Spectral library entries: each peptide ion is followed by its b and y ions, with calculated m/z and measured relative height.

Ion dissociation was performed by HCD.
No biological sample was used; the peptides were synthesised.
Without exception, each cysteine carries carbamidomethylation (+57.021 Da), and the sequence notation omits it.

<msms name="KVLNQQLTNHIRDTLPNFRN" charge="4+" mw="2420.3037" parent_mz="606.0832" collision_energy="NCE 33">
<mz_array>133.061 228.171 289.162 292.182 324.167 341.255 436.230 455.298 461.581 520.958 533.278 550.273 554.641 566.797 592.336 623.339 647.326 656.345 691.868 694.359 711.415 732.054 748.889 760.410 765.077 799.413 831.458 855.955 861.458 888.000 919.985 984.014 1041.035</mz_array>
<intensity_array>35.1 9.5 4.1 6.8 40.5 10.8 14.9 5.4 4.1 6.8 8.1 21.6 13.5 9.5 8.1 21.6 100.0 4.1 32.4 18.9 16.2 14.9 45.9 5.4 5.4 81.1 14.9 43.2 10.8 8.1 23.0 8.1 6.8</intensity_array>
<ann>"y1" "b2" "y2" "b5²⁺" "y5²⁺" "b3" "y3" "b4" "y11³⁺" "b13³⁺" "y13³⁺" "y4" "b14³⁺" "y9²⁺" "b15³⁺" "y10²⁺" "y5" "y16³⁺" "y11²⁺" "y17³⁺" "b6" "y18³⁺" "y12²⁺" "y6" "y19³⁺" "y13²⁺" "b14²⁺" "y14²⁺" "y7" "b15²⁺" "y15²⁺" "y16²⁺" "y17²⁺"</ann>
</msms>

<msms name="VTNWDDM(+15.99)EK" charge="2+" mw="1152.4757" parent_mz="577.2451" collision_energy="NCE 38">
<mz_array>147.113 201.123 276.155 423.191 538.218 653.245 839.324 953.367 1054.415</mz_array>
<intensity_array>36.5 46.9 31.2 53.1 75.0 100.0 54.2 30.2 15.6</intensity_array>
<ann>"y1" "b2" "y2" "y3" "y4" "y5" "y6" "y7" "y8"</ann>
</msms>

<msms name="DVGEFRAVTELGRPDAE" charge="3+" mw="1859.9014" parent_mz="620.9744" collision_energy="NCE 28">
<mz_array>148.060 215.103 272.124 379.196 388.190 401.167 431.177 494.241 543.775 609.312 644.300 657.344 715.873 730.878 757.384 775.373 795.400 821.913 823.910 857.431 874.442 886.427 975.489 987.474 1104.532</mz_array>
<intensity_array>4.0 15.0 3.0 2.0 1.0 1.0 2.0 1.0 1.0 1.0 20.0 2.0 3.0 14.0 10.0 4.0 4.0 2.0 100.0 3.0 4.0 4.0 2.0 6.0 5.0</intensity_array>
<ann>"y1" "b2" "b3" "y7²⁺" "b7²⁺" "b4" "y4" "y9²⁺" "y10²⁺" "b11²⁺" "y6" "y12²⁺" "b13²⁺" "y13²⁺" "y7" "b7" "y14²⁺" "b15²⁺" "y15²⁺" "b16²⁺" "b8" "y8" "b9" "y9" "b10"</ann>
</msms>

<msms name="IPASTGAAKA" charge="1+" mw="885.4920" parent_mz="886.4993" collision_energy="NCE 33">
<mz_array>211.144 218.150 282.181 289.187 360.224 369.213 417.246 470.261 518.293 527.282 598.320 605.325 669.357 676.362 773.415 797.452</mz_array>
<intensity_array>24.0 26.0 15.0 16.0 10.0 13.0 39.0 14.0 39.0 21.0 61.0 56.0 80.0 14.0 100.0 63.0</intensity_array>
<ann>"b2" "y2" "b3" "y3" "y4" "b4" "y5" "b5" "y6" "b6" "b7" "y7" "b8" "y8" "y9" "b9"</ann>
</msms>

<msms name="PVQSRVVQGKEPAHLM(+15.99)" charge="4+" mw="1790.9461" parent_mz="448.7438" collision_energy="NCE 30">
<mz_array>166.053 197.128 279.137 292.647 325.187 334.198 383.732 403.563 416.196 447.761 476.272 487.233 505.279 532.616 540.320 565.638 584.286 604.841 667.389 713.329 766.457 894.516 898.445</mz_array>
<intensity_array>75.0 34.0 34.0 30.0 9.0 16.0 9.0 27.0 20.0 9.0 16.0 8.0 27.0 40.0 11.0 54.0 100.0 15.0 9.0 23.0 15.0 6.0 6.0</intensity_array>
<ann>"y1" "b2" "y2" "y5²⁺" "b3" "b6²⁺" "b7²⁺" "b11³⁺" "y3" "b8²⁺" "b9²⁺" "y4" "b14³⁺" "y14³⁺" "b10²⁺" "y15³⁺" "y5" "b11²⁺" "b6" "y6" "b7" "b8" "y8"</ann>
</msms>

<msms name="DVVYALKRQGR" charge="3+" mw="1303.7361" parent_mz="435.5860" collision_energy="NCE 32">
<mz_array>175.119 215.103 314.171 322.701 360.199 379.243 414.762 496.293 516.300 537.309 545.828</mz_array>
<intensity_array>2.0 13.0 1.0 1.0 2.0 3.0 18.0 67.0 1.0 8.0 100.0</intensity_array>
<ann>"y1" "b2" "b3" "y5²⁺" "y3" "y6²⁺" "y7²⁺" "y8²⁺" "y4" "b9²⁺" "y9²⁺"</ann>
</msms>

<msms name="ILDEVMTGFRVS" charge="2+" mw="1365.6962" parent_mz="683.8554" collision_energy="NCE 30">
<mz_array>106.050 205.118 227.175 342.202 361.219 471.245 508.288 565.309 570.313 581.800 666.357 701.354 797.397 896.466 1025.508 1140.535 1162.593 1253.620</mz_array>
<intensity_array>2.0 1.0 35.0 27.0 7.0 21.0 6.0 34.0 9.0 2.0 50.0 2.0 100.0 36.0 22.0 87.0 2.0 15.0</intensity_array>
<ann>"y1" "y2" "b2" "b3" "y3" "b4" "y4" "y5" "b5" "b10²⁺" "y6" "b6" "y7" "y8" "y9" "y10" "b10" "y11"</ann>
</msms>

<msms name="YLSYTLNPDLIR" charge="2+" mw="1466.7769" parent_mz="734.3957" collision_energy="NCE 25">
<mz_array>175.119 277.155 288.203 364.187 401.287 471.274 516.314 527.250 552.806 596.322 613.367 628.298 652.864 727.410 741.382 840.494 855.425 941.541 1104.605 1191.637 1304.721</mz_array>
<intensity_array>6.0 55.0 4.0 23.0 6.0 2.0 2.0 2.0 4.0 7.0 68.0 7.0 4.0 60.0 3.0 43.0 5.0 59.0 30.0 100.0 3.0</intensity_array>
<ann>"y1" "b2" "y2" "b3" "y3" "y8²⁺" "y4" "b4" "y9²⁺" "y10²⁺" "y5" "b5" "y11²⁺" "y6" "b6" "y7" "b7" "y8" "y9" "y10" "y11"</ann>
</msms>